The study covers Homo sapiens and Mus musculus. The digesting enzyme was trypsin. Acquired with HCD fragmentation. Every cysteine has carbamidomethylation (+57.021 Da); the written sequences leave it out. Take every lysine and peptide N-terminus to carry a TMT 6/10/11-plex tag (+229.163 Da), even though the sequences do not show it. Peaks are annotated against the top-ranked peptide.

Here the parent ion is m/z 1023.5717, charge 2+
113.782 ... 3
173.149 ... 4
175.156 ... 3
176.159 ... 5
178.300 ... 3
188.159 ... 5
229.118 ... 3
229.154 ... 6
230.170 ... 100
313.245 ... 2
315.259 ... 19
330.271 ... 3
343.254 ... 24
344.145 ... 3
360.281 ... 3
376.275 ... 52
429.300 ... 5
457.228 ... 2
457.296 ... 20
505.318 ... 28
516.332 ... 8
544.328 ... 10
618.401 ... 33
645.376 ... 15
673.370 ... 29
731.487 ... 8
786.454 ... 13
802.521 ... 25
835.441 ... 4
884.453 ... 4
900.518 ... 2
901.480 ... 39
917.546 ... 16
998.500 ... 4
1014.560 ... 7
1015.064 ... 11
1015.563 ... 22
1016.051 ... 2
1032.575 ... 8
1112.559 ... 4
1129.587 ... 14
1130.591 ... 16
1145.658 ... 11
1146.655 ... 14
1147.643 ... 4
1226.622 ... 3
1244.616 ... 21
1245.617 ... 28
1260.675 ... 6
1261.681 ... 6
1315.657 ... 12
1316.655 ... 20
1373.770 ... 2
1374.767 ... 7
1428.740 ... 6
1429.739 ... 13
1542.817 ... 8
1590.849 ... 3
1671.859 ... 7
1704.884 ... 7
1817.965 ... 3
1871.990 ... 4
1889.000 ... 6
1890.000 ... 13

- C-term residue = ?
  Lysine, written K.

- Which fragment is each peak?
  229.12 (int LD), 230.17 (cleaved tag), 315.26 (a1), 343.25 (b1), 344.15 (int DLD), 376.28 (y1), 429.30 (a2), 457.23 (int LDLD), 457.30 (b2), 505.32 (y2), 516.33 (a3), 544.33 (b3), 618.40 (y3), 645.38 (a4), 673.37 (b4), 731.49 (y4), 786.45 (b5), 802.52 (y5), 884.45 (b6-NH3), 900.52 (y6-NH3), 901.48 (b6), 917.55 (y6), 1014.56 (b7), 1015.06 (precursor-NH3 2+), 1015.56 (precursor-NH3 2+ M+1), 1032.58 (y7), 1112.56 (b8-NH3), 1129.59 (b8), 1130.59 (b8 M+1), 1145.66 (y8), 1146.66 (y8 M+1), 1244.62 (b9), 1245.62 (b9 M+1), 1260.68 (y9), 1261.68 (y9 M+1), 1315.66 (b10), 1373.77 (y10), 1428.74 (b11)

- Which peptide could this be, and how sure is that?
  LNSELDLDDAILEK
Confidence: 0.99
Runners-up: none in contention

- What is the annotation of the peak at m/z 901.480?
  Assignment for m/z 901.480: b6, i.e. the first 6 residues (LNSELD), charge 1+.

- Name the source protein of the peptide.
  Required for meiotic nuclear division protein 1 homolog (RMND1, Q9NWS8, Homo sapiens), residues 289 to 302 (not unique: other genes encoding it, 1).

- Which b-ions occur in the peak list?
  b1, b2, b3, b4, b5, b6, b7, b8, b9, b10 and b11.